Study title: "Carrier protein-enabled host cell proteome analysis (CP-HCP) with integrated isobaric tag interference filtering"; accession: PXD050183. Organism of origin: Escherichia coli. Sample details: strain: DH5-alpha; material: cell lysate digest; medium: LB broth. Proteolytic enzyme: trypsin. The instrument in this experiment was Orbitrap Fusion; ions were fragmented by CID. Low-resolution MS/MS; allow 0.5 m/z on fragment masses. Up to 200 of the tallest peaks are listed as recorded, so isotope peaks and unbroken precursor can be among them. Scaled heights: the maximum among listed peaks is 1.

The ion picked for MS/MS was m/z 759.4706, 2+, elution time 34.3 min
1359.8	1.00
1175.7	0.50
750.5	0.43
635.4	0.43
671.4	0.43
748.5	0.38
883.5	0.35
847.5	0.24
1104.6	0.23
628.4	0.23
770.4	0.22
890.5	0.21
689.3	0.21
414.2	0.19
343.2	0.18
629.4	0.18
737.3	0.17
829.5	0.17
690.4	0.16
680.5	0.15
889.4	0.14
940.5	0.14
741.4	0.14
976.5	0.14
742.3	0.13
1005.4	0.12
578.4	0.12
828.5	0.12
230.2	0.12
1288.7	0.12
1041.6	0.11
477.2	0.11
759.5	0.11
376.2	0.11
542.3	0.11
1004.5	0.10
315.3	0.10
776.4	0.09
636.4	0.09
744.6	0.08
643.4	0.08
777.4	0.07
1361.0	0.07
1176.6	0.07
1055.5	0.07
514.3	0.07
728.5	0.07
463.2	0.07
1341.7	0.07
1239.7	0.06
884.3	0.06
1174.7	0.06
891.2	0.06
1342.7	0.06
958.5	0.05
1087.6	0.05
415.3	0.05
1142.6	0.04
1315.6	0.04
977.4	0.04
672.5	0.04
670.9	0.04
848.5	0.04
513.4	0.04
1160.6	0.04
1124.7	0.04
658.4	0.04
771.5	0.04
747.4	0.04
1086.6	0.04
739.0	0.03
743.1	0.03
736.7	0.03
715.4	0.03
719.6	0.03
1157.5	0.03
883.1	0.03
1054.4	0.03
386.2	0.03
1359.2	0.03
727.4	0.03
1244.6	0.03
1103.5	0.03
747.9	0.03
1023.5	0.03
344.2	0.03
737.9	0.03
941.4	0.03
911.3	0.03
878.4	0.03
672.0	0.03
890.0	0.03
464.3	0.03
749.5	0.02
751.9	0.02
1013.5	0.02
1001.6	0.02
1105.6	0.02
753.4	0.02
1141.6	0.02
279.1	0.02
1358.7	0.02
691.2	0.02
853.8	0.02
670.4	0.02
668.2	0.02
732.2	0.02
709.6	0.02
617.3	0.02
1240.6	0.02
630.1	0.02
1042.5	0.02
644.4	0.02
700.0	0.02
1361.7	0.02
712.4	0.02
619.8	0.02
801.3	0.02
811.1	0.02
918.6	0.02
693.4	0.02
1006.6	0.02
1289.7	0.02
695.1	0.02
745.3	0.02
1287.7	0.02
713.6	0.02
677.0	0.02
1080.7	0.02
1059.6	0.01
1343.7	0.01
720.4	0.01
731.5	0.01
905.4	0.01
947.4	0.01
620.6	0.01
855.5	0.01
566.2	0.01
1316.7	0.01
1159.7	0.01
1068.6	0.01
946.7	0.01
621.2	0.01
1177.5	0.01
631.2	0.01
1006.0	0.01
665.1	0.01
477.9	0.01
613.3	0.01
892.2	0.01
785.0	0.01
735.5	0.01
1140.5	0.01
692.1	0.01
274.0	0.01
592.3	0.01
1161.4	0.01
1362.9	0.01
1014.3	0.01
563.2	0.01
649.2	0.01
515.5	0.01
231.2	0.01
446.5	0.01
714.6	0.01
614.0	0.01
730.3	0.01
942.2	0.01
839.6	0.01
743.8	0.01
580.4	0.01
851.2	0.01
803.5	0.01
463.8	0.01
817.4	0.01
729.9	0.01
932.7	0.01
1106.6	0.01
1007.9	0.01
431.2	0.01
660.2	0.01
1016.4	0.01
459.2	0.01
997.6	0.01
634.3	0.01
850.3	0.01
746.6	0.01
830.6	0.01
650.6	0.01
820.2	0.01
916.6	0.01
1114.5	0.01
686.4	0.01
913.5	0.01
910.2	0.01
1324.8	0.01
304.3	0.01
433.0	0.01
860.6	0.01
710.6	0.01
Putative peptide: [TMT6plex]-LAQEVLGTTK[TMT6plex] (firm)
PTMs: a TMT 6/10/11-plex tag on the N-terminus and a TMT 6/10/11-plex tag on K10
Calculated mass: 1516.9230 Da
Precursor error: +2.4 ppm
Intensity explained: 46%
Cleavages seen: 9 of 9
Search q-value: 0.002
Measured neutral mass: 1516.927 Da
Stretches of unproven order: none
Fragment assignments: y1 (376.2), y2 (477.2), y3 (578.4), y4 (635.4), y5 (748.5), y6 (847.5), y7 (976.5), y8 (1104.6), y9 (1175.7), b1 (343.2), b2 (414.2), b3 (542.3), b4 (671.4), b5 (770.4), b6 (883.5), b7 (940.5), b8 (1041.6), b9 (1142.6), y6-H2O (829.5), y7-H2O (958.5), y8-H2O (1086.6), y8-NH3 (1087.6), b5-NH3 (753.4), b8-H2O (1023.5), b9-H2O (1124.7), a1 (315.3), a2 (386.2), a3 (514.3), a4 (643.4), parent-H2O++ (750.5), b2 isotope (415.3), y4 isotope (636.4), y5 isotope (749.5), b5 isotope (771.5), y6-H2O isotope (830.6), y6 isotope (848.5), b6 isotope (884.3), b7 isotope (941.4), y7 isotope (977.4), b8 isotope (1042.5), y8 isotope (1105.6), y9 isotope (1176.6)